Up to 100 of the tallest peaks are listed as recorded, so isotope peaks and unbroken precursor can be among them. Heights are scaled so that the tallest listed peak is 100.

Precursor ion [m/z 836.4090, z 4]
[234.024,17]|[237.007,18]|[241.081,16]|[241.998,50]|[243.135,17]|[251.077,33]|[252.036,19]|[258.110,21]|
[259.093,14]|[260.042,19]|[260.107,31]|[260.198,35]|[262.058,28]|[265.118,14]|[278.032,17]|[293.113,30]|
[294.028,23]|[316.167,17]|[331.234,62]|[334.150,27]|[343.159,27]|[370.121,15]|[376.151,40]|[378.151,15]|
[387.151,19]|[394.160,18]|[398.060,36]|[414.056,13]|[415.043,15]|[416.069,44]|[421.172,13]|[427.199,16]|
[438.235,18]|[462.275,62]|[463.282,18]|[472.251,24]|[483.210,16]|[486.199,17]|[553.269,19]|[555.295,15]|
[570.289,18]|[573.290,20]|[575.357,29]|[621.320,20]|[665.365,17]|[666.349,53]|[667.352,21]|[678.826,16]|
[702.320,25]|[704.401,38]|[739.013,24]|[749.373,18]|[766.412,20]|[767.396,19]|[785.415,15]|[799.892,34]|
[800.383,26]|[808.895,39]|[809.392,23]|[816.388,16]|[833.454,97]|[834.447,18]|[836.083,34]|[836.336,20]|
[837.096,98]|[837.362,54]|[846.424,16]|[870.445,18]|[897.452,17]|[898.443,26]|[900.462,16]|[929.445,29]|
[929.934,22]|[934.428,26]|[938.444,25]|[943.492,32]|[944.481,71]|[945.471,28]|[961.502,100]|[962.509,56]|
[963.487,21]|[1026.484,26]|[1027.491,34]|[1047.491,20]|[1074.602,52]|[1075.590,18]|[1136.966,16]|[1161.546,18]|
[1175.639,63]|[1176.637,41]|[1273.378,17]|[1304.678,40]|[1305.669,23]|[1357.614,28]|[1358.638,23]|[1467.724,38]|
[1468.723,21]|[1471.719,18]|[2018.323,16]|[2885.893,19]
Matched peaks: 260.198 y(2) +LK, 331.234 y(3) +A, 462.275 y(4) +M, 575.357 y(5) +L, 704.401 y(6) +E, 961.502 y(8) +QE, 1175.639 y(10) +TL, 1304.678 y(11) +E, 570.289 b(5), 808.895 b(14)²⁺, 938.444 b(16)²⁺ +MQ, 943.492 y(8)-H2O, 944.481 y(8)-NH3, 472.251 y(8)-H2O²⁺, 438.235 b(4)-H2O, 665.365 b(6)-H2O, 666.349 b(6)-NH3, 766.412 b(7)-H2O, 767.396 b(7)-NH3, 897.452 b(8)-H2O, 898.443 b(8)-NH3, 1026.484 b(9)-H2O, 621.320 b(11)-H2O²⁺, 678.826 b(12)-H2O²⁺, 799.892 b(14)-H2O²⁺, 800.383 b(14)-NH3²⁺, 929.445 b(16)-H2O²⁺, 929.934 b(16)-NH3²⁺, 241.081 internal-EE-H2O, 243.135 internal-LE, 258.110 internal-QE, 259.093 internal-EE, 260.107 internal-MQ, 265.118 internal-YE-CO, 293.113 internal-YE, 316.167 internal-LMA, 343.159 internal-LDN, 376.151 internal-YET-H2O, 387.151 internal-QEE, 394.160 internal-YET, 421.172 internal-QYE, 463.282 y(4)+i, 667.352 b(6)-NH3+i, 809.392 b(14)²⁺+i, 962.509 y(8)+i, 1176.637 y(10)+i
Suggested sequence: QVLDNLTMEKSDLEMQYETLQEELMALK
Match probability: 90%
Modifications: none
Calculated mass: 3341.6081 Da
Precursor error: -0.4 ppm
Backbone bonds with an ion: 11 of 27
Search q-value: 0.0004
Protein's organism: Homo sapiens
Observed mass: 3341.607 Da

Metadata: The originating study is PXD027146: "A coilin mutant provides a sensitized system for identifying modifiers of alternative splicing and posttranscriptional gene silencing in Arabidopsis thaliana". Source organism: Arabidopsis thaliana. Conditions of this sample: strain: Col-0; material: seedlings; time: 2 weeks old. Digestion was done with trypsin. MS instrument: Q Exactive | fragmentation: HCD.